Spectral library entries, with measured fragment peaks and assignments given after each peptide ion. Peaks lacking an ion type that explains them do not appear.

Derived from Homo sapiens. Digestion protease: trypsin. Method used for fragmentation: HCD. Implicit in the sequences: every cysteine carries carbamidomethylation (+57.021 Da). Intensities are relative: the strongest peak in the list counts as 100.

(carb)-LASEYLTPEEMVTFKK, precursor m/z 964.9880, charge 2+
(136.076 7%) (imm. Y)
(157.097 13%) (b1)
(228.134 23%) (b2)
(297.156 17%) (b3-H2O)
(315.167 12%) (b3)
(380.145 8%) (SEY internal)
(426.198 46%) (b4-H2O)
(444.209 43%) (b4)
(523.323 10%) (y4)
(607.272 43%) (b5)
(720.361 13%) (b6)
(743.389 6%) (y12²⁺)
(821.406 10%) (b7)
(886.939 9%) (y15²⁺)
(955.981 7%) (parent-H2O²⁺)
(956.479 9%) (parent-NH3²⁺)
(1108.570 100%) (y9)
(1209.618 63%) (y10)
(1322.702 35%) (y11)
(1485.770 23%) (y12)
(1614.796 6%) (y13)
(1701.828 6%) (y14)
Chance of being right: 99%

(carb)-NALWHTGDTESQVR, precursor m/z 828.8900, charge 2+
(158.056 21%) (b1)
(158.093 4%) (y1-NH3)
(159.092 16%) (imm. W)
(175.119 20%) (y1)
(229.093 100%) (b2)
(314.183 15%) (a3)
(324.146 21%) (WH internal)
(342.177 42%) (b3)
(489.280 12%) (y4)
(528.258 11%) (b4)
(556.261 32%) (y10-H2O²⁺)
(565.269 15%) (y10²⁺)
(649.302 8%) (y11-H2O²⁺)
(649.797 12%) (y11-NH3²⁺)
(658.307 4%) (y11²⁺)
(665.324 4%) (b5)
(719.370 33%) (y6)
(766.365 5%) (b6)
(891.417 31%) (y8)
(974.453 5%) (y9-H2O)
(992.463 59%) (y9)
(1111.515 4%) (y10-H2O)
(1112.513 11%) (y10-NH3)
(1129.528 48%) (y10)
(1315.606 17%) (y11)
Chance of being right: 99%

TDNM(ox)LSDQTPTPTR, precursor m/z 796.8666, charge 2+
(175.118 13%) (y1)
(217.081 8%) (b2)
(262.086 18%) (NM(ox) internal)
(331.125 21%) (b3)
(373.219 50%) (y3)
(375.169 6%) (NM(ox)L internal)
(460.150 8%) (b4-H2O)
(474.268 7%) (y4)
(478.159 41%) (b4)
(527.245 5%) (b5-CH4SO)
(563.249 11%) (a5)
(571.320 95%) (y5)
(574.221 8%) (b5-NH3)
(591.242 11%) (b5)
(672.368 36%) (y6)
(688.823 5%) (y12²⁺)
(689.331 8%) (y12²⁺ 13C)
(764.865 21%) (parent-CH4SO²⁺)
(787.860 8%) (parent-H2O²⁺)
(788.353 14%) (parent-NH3²⁺)
(800.425 22%) (y7)
(915.452 33%) (y8)
(984.475 5%) (y9-H2O)
(985.466 5%) (y9-NH3)
(1002.485 100%) (y9)
(1022.401 7%) (b9)
(1115.569 45%) (y10)
(1262.612 6%) (y11)
Chance of being right: 99%